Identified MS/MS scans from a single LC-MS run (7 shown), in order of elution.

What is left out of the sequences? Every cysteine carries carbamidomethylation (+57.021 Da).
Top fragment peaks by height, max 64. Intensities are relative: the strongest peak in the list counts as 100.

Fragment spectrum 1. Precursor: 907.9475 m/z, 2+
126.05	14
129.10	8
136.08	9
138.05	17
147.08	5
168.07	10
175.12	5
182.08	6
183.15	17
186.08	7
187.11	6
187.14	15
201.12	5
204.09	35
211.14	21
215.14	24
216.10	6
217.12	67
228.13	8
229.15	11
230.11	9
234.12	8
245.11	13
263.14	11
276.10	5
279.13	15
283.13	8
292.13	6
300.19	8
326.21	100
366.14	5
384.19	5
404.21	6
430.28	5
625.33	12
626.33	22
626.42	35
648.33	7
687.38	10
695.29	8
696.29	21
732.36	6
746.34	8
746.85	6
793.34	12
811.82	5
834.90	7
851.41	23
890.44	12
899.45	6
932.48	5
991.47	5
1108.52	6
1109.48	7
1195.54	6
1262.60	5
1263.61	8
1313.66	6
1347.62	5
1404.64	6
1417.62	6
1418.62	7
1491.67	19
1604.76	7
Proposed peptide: LPISGGGSGVEEQRGEDK, strong
Elemental formula: C74H123N23O30; Calculated mass: 1813.8806 Da; Matched intensity: 18%; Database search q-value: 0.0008
Peak assignments:
y1-18 129.10
a2 183.15
b2 211.14
y2-17 245.11
y6 732.36
y15^2 746.34
b17^2 834.90
y17^2 851.41
prec-17^2 899.45
y13 1347.62
y14 1404.64
y15 1491.67
y16 1604.76

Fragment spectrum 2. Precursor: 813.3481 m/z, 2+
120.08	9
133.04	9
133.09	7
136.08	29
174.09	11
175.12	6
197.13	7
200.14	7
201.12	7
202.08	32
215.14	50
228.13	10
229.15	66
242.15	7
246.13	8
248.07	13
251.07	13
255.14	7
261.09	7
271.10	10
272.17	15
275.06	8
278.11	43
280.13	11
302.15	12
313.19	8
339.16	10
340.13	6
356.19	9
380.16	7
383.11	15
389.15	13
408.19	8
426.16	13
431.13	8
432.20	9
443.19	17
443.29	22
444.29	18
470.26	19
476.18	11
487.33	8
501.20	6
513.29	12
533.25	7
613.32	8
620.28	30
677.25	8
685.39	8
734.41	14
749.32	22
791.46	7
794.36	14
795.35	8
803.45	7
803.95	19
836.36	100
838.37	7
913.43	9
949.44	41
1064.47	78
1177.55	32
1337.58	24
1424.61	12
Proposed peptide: NSSCLDISESTCPR, very strong
Elemental formula: C62H104N20O27S2; Calculated mass: 1624.6821 Da; Matched intensity: 47%; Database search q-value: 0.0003
Peak assignments:
immonium C(cam) 133.04
a2 174.09
y1 175.12
internal IS 201.12
b2 202.08
internal SC 248.07
y2-17 255.14
b3-18 271.10
y2 272.17
internal CLD 389.15
b4-18 431.13
y3 432.20
internal SCLD 476.18
y4 533.25
y5 620.28
b6 677.25
y6 749.32
y7 836.36
y8 949.44
y9 1064.47
y10 1177.55
y11 1337.58
y12 1424.61

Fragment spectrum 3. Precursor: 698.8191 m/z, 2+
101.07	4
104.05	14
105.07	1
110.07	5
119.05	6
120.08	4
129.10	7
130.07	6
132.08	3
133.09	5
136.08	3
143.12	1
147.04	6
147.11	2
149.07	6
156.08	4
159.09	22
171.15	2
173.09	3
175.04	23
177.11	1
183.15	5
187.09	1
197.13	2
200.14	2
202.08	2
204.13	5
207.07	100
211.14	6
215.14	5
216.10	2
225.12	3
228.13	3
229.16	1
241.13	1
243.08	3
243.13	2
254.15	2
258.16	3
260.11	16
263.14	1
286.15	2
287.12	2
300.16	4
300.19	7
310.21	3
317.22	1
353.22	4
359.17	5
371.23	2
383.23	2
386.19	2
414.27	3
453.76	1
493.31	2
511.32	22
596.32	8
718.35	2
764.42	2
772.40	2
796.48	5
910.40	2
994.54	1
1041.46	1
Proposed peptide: AGLNMNCGDFLGK, strong
Elemental formula: C58H93N17O19S2; Calculated mass: 1395.6275 Da; Matched intensity: 13%; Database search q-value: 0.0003
Peak assignments:
a2 101.07
immonium M 104.05
immonium F 120.08
y1-18 129.10
y1 147.11
y2 204.13
y3-17 300.19
y3 317.22
y8 910.40
y9 1041.46

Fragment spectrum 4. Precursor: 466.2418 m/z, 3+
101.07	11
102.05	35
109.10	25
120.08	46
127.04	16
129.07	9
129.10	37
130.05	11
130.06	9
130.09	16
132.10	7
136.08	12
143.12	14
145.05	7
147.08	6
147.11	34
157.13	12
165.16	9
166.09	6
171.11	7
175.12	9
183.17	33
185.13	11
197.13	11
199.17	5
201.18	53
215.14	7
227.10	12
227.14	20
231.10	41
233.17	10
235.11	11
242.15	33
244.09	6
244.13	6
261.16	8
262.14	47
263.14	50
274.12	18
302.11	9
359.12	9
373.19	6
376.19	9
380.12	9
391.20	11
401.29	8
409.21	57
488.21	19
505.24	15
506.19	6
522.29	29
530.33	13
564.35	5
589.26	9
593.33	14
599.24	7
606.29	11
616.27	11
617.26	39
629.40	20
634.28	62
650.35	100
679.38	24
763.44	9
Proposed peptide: KFDNELGALFDK, very strong
Elemental formula: C64H97N15O20; Calculated mass: 1395.7034 Da; Matched intensity: 61%; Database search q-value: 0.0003
Peak assignments:
internal GA-28 101.07
immonium E 102.05
immonium F 120.08
internal GA 129.07
y1-18 129.10
y1-17 130.09
internal LG-28 143.12
y1 147.11
internal AL-28 157.13
internal LG 171.11
internal AL 185.13
internal LF-28 233.17
internal LGA 242.15
internal NE 244.09
y2-18 244.13
internal LF 261.16
y2 262.14
internal DNE 359.12
b3-18 373.19
internal LFD 376.19
b3 391.20
y3 409.21
b4-17 488.21
b4 505.24
internal FDNE 506.19
y4 522.29
y5 593.33
a5 606.29
b5-18 616.27
b5-17 617.26
b5 634.28
y6 650.35
y7 763.44

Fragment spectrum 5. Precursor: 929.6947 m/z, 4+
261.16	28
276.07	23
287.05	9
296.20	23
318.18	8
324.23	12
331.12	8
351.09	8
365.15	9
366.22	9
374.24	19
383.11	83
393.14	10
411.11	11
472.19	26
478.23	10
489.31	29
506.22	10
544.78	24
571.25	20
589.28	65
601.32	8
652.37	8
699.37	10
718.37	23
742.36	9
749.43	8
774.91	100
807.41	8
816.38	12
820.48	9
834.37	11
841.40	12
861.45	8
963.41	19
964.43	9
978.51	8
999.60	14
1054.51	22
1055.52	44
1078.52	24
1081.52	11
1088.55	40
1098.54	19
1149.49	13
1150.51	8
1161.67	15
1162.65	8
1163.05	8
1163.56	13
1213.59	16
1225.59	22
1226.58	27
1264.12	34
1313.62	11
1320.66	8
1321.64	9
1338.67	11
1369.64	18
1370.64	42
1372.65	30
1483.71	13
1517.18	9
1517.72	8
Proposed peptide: DCPVVIGGDYITTESGTGLVHTAPGHGQEDYATGLK, strong
Elemental formula: C160H247N43O57S; Calculated mass: 3714.7472 Da; Matched intensity: 25%; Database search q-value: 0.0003
Peak assignments:
b2 276.07
internal PVV 296.20
y6-17^2 318.18
internal GGDY 393.14
b4 472.19
y5 489.31
b5 571.25
y6 652.37
y16^2 841.40
y10 1081.52
y22^2 1098.54
y23^2 1163.05
b23-18^2 1163.56
y24^2 1213.59
y25^2 1264.12
y26^2 1320.66
y13 1372.65

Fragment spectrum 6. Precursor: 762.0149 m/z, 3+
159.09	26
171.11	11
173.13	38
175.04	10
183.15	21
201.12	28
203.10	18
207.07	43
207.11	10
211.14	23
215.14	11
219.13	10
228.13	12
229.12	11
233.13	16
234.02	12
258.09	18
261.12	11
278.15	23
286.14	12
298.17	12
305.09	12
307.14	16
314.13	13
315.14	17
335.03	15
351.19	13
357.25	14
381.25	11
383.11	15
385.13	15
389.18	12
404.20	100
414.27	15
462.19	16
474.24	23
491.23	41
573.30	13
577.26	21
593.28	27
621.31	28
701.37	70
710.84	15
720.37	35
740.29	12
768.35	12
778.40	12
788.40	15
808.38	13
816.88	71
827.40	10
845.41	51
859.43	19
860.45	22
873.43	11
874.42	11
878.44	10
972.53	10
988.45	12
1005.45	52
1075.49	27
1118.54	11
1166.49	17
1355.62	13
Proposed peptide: FPASAFVGNDCLCGSPLSPCK, very strong
Elemental formula: C98H150N26O31S3; Calculated mass: 2283.0122 Da; Matched intensity: 40%; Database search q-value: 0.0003
Peak assignments:
internal SPL 298.17
internal CGS 305.09
y2 307.14
y6^2 351.19
y3 404.20
b5 474.24
y4 491.23
internal PASAFV 573.30
b6 621.31
y6 701.37
b7 720.37
y7 788.40
y8 845.41
b9-18 873.43
b9-17 874.42
b10-18 988.45
y9 1005.45
y10 1118.54
b11 1166.49

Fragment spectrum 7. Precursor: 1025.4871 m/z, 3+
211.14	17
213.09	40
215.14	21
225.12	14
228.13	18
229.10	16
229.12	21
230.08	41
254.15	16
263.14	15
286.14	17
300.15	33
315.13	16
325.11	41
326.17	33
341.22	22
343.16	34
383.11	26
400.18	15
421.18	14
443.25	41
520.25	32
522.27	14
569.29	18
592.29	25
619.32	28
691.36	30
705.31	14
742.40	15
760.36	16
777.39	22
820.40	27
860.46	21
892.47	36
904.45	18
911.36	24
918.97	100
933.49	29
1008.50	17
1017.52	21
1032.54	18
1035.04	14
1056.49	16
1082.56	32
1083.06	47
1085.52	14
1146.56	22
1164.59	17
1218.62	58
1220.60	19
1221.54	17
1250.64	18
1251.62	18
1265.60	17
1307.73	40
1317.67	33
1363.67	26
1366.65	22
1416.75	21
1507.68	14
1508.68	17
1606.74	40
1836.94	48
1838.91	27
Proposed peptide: NDLGM(ox)SNYPMVPGHEVVGEVLEVGSDVSK, strong
Elemental formula: C131H208N34O47S2; Calculated mass: 3073.4373 Da; Matched intensity: 43%; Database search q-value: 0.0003
Peak assignments:
b2 230.08
internal VPG 254.15
internal DLG 286.14
b3 343.16
b4 400.18
internal PGHE 421.18
internal PGHEV 520.25
y6 592.29
internal PGHEVV 619.32
y7 691.36
y8 820.40
b8 911.36
y18^2 918.97
y9 933.49
y10 1032.54
y21^2 1082.56
y21^2+i 1083.06
y12 1218.62
y13 1317.67
y26^2 1366.65
y14 1416.75
y18 1836.94

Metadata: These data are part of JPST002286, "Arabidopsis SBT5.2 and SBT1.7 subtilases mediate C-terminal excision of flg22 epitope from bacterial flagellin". The sample: organism: Arabidopsis thaliana; strain: Columbia; material: leaf apoplastic fluid; genotype: wild type; extract: Lys-C/trypsin digest. Protease for the digest: trypsin. Note that the data were acquired on Q Exactive with HCD fragmentation.